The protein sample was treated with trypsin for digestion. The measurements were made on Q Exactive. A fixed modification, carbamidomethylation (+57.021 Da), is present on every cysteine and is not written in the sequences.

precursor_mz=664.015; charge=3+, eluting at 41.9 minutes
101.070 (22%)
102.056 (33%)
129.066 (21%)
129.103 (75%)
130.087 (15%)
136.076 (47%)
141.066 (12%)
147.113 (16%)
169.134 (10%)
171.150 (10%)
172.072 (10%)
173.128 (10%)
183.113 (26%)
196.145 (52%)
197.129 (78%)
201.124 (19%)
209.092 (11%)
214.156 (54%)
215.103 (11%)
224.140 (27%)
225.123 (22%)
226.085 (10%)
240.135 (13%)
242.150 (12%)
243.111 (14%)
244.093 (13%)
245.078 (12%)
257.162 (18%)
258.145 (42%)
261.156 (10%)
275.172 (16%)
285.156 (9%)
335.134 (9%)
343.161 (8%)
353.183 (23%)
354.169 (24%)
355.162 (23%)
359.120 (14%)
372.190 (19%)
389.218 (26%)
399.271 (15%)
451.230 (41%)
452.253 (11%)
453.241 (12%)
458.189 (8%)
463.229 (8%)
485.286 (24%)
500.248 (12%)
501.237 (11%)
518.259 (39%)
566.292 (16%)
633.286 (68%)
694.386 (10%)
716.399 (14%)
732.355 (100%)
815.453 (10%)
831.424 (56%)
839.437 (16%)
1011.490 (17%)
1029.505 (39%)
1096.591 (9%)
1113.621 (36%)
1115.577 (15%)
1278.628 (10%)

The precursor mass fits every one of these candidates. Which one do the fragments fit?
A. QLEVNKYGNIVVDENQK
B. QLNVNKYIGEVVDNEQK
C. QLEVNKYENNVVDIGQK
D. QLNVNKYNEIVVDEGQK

Answer: A

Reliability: 0.99
What each peak is:
| m/z | ion |
|---|---|
| 732.355 | y6+ |
| 129.103 | y1-H2O+ |
| 633.286 | y5+ |
| 831.424 | y7+ |
| 214.156 | a2+ |
| 136.076 | imm. Y |
| 258.145 | y2-NH3+ |
| 1029.505 | b9-NH3+ |
| 518.259 | y4+ |
| 102.056 | imm. E |
| 224.140 | b2-H2O+ |
| 389.218 | y3+ |
| 354.169 | b3-NH3+ |
| 353.183 | b3-H2O+ |
| 225.123 | b2-NH3+ |
| 101.070 | a1+ |
| 372.190 | y3-NH3+ |
| 257.162 | y2-H2O+ |
| 147.113 | y1+ |
| 566.292 | b5-H2O+ |
| 275.172 | y2+ |
| 130.087 | y1-NH3+ |
| 1115.577 | y10+ |
| 243.111 | NQ internal |
| 359.120 | DEN internal |
| 244.093 | EN internal |
| 245.078 | DE internal |
| 500.248 | y4-H2O+ |
| 242.150 | b2+ |
| 452.253 | b4-H2O+ |
| 215.103 | VD internal |
| 501.237 | y4-NH3+ |
| 694.386 | b6-H2O+ |
| 172.072 | GN internal |
| 1278.628 | y11+ |
| 226.085 | EN-H2O internal |
| 285.156 | GNI internal |
| 335.134 | YGN internal |
| 463.229 | NKYG internal |
| 458.189 | VDEN internal |
| 343.161 | EVN internal |